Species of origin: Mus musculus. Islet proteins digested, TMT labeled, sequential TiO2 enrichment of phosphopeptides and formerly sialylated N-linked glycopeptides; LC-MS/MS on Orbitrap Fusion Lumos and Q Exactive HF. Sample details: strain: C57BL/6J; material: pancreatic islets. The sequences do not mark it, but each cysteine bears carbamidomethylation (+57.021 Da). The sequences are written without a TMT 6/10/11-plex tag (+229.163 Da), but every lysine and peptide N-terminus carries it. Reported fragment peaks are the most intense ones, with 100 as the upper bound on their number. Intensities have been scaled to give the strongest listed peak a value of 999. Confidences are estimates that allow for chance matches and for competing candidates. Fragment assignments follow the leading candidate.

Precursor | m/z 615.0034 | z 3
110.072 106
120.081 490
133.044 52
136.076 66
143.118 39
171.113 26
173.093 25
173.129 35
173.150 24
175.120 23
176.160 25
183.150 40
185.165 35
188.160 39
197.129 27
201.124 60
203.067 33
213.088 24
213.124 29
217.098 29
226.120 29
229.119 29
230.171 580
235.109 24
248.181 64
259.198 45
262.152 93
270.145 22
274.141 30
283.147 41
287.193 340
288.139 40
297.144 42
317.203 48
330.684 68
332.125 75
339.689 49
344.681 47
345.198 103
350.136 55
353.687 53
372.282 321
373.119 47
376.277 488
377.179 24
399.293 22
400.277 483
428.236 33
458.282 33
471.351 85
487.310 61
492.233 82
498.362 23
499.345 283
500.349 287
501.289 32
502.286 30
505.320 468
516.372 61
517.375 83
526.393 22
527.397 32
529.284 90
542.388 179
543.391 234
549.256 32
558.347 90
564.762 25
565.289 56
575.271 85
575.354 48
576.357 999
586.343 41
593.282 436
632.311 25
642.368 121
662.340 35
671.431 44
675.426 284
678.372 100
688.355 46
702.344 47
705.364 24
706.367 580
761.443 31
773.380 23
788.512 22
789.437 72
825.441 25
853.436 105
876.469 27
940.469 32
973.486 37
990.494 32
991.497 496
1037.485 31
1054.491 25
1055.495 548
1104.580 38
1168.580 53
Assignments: 376.277 -> y1 +K, 505.320 -> y2 +E, 576.357 -> y3 +A, 675.426 -> y4 +V, 788.512 -> y5 +L, 345.198 -> b1 +N(+0.98), 492.233 -> b2 +M(+15.99), 593.282 -> b3 +T, 706.367 -> b4 +L, 853.436 -> b5 +F, 940.469 -> b6 +S, 1055.495 -> b7 +D, 1168.580 -> b8 +L, 487.310 -> y2-H2O, 558.347 -> y3-H2O, 428.236 -> b2-CH4SO, 529.284 -> b3-CH4SO, 575.271 -> b3-H2O, 642.368 -> b4-CH4SO, 688.355 -> b4-H2O, 789.437 -> b5-CH4SO, 876.469 -> b6-CH4SO, 991.497 -> b7-CH4SO, 1037.485 -> b7-H2O, 1104.580 -> b8-CH4SO, 317.203 -> a1, 565.289 -> a3, 678.372 -> a4, 825.441 -> a5, 143.118 -> VA-CO internal, 171.113 -> VA internal, 201.124 -> DL-CO internal, 203.067 -> SD internal, 217.098 -> FS-H2O internal, 229.119 -> DL internal, 235.109 -> FS internal, 332.125 -> FSD-H2O internal, 350.136 -> FSD internal, 120.081 -> immonium F, 230.171 -> cleaved tag
Potential peptides:
#1 N(+0.98)M(+15.99)TLFSDLVAEK (confidence 0.99)
Mods: deamidation on N1 and oxidation on M2; Theoretical neutral mass: 1841.9850 Da; Precursor mass error: +1.8 ppm; Source protein: Collagen alpha-2(VI) chain (Col6a2, Q02788); Taxon: Mus musculus; Measured neutral mass: 1841.988 Da; Residues whose order the peaks leave open: none